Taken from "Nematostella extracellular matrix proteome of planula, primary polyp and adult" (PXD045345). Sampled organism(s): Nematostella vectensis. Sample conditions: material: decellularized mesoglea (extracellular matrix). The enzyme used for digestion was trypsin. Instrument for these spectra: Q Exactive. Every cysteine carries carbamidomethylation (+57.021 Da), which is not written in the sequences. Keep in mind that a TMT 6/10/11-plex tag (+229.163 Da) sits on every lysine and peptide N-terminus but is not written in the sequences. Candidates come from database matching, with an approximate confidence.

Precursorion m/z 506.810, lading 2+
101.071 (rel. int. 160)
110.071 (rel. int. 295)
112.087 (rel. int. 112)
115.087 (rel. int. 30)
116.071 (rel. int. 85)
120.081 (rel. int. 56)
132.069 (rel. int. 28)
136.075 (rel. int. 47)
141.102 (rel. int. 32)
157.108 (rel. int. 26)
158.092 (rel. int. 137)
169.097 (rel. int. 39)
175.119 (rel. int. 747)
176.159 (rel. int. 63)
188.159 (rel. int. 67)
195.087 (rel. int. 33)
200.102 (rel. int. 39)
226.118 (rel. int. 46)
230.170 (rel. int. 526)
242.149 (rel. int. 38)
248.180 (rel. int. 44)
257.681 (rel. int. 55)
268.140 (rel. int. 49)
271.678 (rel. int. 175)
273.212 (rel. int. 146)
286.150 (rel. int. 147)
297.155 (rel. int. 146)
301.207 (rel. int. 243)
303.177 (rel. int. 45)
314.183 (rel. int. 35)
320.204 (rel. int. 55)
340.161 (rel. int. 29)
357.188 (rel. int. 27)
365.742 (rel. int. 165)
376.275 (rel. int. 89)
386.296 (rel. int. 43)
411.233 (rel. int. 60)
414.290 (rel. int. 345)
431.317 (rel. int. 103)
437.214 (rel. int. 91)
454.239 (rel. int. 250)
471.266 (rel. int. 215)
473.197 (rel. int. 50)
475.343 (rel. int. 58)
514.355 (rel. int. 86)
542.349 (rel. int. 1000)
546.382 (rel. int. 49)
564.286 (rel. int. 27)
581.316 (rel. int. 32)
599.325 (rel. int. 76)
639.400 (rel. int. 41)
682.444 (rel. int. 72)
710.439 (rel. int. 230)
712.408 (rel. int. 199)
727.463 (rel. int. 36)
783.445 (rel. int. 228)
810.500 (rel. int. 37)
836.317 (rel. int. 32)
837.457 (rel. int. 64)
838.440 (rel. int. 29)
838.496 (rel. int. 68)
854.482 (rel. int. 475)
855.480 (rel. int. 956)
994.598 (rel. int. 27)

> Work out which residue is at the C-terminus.
R, that is, arginine.

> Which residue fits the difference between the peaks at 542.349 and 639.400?
Gap of 97.051 observed, consistent with residue mass 97.053 for proline (P).

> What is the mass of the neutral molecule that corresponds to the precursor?
Mass (neutral) 1011.605 Da, computed as (m/z − 1.00728) × 2.

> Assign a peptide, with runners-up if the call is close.
ALQPAQR 0.99

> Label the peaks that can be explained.
101.071 (imm Q); 112.087 (imm R-17); 141.102 (int(PA-28)); 157.108 (y1-18); 158.092 (y1-17); 169.097 (int(PA)); 175.119 (y1); 200.102 (int(AQ)); 226.118 (int(QP)); 230.170 (cleaved tag); 242.149 (int(LQ)); 273.212 (a1); 286.150 (y2-17); 297.155 (int(QPA)); 301.207 (b1); 303.177 (y2); 357.188 (y3-17); 386.296 (a2); 414.290 (b2); 454.239 (y4-17); 471.266 (y4); 514.355 (a3); 542.349 (b3); 599.325 (y5); 639.400 (b4); 682.444 (a5); 710.439 (b5); 712.408 (y6); 810.500 (a6); 838.496 (b6)

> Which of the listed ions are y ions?
y1, y2, y4, y5 and y6.